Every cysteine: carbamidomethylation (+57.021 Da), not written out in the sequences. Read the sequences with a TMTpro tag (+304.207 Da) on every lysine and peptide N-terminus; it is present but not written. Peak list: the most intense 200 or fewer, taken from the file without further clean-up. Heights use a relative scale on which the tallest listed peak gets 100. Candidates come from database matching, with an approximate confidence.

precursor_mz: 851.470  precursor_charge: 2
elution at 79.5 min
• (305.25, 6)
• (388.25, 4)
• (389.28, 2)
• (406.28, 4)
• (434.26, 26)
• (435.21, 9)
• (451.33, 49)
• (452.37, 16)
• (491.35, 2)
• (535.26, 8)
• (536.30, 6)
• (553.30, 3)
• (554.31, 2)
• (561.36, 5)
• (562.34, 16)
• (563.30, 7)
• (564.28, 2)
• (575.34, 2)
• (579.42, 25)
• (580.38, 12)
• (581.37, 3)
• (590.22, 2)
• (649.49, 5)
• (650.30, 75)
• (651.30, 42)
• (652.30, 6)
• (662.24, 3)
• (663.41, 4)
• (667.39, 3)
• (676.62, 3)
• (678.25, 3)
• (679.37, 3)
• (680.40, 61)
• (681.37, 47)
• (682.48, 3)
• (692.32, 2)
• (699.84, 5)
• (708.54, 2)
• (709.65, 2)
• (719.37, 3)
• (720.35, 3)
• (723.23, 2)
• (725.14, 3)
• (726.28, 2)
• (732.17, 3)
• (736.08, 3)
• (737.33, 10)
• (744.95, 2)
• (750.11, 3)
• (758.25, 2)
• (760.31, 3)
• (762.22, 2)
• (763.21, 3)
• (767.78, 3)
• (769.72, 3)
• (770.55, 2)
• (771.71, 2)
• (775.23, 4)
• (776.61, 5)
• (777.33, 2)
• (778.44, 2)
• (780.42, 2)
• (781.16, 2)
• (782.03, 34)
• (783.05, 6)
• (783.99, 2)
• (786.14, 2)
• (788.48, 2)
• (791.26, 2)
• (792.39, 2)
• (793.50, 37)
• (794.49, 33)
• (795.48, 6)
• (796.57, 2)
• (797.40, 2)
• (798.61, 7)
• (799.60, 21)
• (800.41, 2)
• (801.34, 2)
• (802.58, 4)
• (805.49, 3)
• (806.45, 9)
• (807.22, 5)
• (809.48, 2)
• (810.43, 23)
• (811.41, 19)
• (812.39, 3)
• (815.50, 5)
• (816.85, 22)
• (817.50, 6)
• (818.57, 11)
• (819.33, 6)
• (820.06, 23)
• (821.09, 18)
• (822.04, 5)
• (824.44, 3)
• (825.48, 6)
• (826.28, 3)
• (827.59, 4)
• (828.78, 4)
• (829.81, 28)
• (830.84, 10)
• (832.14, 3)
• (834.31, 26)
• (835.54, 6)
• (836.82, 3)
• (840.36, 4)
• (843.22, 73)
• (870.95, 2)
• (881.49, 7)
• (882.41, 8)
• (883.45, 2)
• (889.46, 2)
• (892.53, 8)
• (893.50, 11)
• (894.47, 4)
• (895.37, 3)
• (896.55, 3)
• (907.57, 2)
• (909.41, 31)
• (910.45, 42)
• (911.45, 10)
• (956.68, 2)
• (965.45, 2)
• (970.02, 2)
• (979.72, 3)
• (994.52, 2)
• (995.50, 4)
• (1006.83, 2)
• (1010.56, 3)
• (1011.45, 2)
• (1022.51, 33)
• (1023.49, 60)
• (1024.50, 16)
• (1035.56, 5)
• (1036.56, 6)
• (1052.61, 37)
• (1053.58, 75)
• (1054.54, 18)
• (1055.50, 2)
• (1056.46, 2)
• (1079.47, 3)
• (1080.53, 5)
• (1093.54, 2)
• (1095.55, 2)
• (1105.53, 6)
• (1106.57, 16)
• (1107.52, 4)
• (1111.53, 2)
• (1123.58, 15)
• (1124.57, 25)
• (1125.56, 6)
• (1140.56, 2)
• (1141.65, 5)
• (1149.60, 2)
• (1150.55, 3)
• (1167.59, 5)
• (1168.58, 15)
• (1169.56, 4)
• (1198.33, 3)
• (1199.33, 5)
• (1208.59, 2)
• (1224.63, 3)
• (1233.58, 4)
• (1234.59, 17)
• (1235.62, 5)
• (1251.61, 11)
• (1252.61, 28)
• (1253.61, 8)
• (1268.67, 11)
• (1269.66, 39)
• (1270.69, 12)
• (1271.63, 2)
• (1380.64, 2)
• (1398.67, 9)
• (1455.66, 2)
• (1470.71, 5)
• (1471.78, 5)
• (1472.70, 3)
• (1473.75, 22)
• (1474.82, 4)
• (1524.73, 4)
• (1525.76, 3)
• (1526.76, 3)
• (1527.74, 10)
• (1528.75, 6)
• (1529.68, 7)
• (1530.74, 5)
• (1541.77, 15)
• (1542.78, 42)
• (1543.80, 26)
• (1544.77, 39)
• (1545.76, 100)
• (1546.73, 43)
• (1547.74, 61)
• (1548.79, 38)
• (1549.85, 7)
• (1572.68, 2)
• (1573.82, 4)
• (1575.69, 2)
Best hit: ETDCVLTQK (confidence 0.99)
Modified residues: only the fixed ones
Formula: C60[13C]14H126N14[15N]4O24S
Theoretical neutral mass: 1700.9264 Da
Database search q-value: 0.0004
Protein: Poly(A) polymerase alpha (PAPOLA, P51003)
Location: 33-41
Organism: Homo sapiens
Order taken from the database: none
What each peak is: [(406.28, "a1"), (434.26, "b1"), (435.21, "b1+i"), (451.33, "y1"), (452.37, "y1+i"), (535.26, "b2"), (561.36, "y2-H2O"), (562.34, "y2-NH3"), (563.30, "y2-NH3+i"), (579.42, "y2"), (580.38, "y2+i"), (650.30, "b3"), (651.30, "b3+i"), (663.41, "y3-NH3"), (680.40, "y3"), (793.50, "y4"), (810.43, "b4"), (892.53, "y5"), (909.41, "b5"), (1022.51, "b6"), (1035.56, "y6-NH3"), (1052.61, "y6"), (1105.53, "b7-H2O"), (1123.58, "b7"), (1149.60, "y7-H2O"), (1150.55, "y7-NH3"), (1167.59, "y7"), (1233.58, "b8-H2O"), (1234.59, "b8-NH3"), (1235.62, "b8-NH3+i"), (1251.61, "b8"), (1268.67, "y8")]

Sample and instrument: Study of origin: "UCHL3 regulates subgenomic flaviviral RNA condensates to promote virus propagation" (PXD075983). The sample was prepared from Homo sapiens. Conditions of this sample: strain: HEK293; material: streptavidin pulldown of cell lysate; extract: biotinylated proteins (BASU proximity labelling, streptavidin enrichment); mixed conditions: ZIKV sfRNA-BoxB or control RNA motif, Zika virus or mock infection. Digest: trypsin. Acquisition: CID on Q Exactive HF. Fragments were measured at unit resolution, so match them within 0.5 m/z.